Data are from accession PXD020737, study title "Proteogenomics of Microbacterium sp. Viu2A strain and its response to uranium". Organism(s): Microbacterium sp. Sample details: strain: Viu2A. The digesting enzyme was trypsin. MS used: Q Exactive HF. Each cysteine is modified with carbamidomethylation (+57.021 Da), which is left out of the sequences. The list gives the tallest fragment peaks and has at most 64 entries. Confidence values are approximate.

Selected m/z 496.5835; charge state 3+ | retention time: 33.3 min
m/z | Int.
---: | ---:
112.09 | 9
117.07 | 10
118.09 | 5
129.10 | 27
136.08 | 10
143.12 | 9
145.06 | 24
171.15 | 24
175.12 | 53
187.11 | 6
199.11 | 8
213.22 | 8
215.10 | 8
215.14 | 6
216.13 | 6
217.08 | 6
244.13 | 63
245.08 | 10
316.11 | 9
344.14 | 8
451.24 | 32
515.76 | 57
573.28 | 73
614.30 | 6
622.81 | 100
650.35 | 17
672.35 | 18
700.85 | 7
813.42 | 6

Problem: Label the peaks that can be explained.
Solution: 175.12 -> y1; 451.24 -> y8++; 515.76 -> y9++; 573.28 -> y10++; 622.81 -> y11++; 672.35 -> y12++; 700.85 -> y13++; 145.06 -> b2; 244.13 -> b3; 650.35 -> y6-NH3; 813.42 -> y7-NH3; 614.30 -> y11-NH3++; 117.07 -> a2; 216.13 -> a3; 187.11 -> int VD-CO; 215.10 -> int VD; 217.08 -> int DE-CO; 245.08 -> int DE; 316.11 -> int DEA; 344.14 -> int VDE; 112.09 -> imm R-NH3; 136.08 -> imm Y

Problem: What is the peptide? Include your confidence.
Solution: SGVVDEAYGAAHRR, 0.99

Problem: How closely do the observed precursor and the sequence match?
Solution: The calculated m/z comes out at 496.5832, for an error of +0.7 ppm.

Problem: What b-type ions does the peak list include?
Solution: b2 and b3.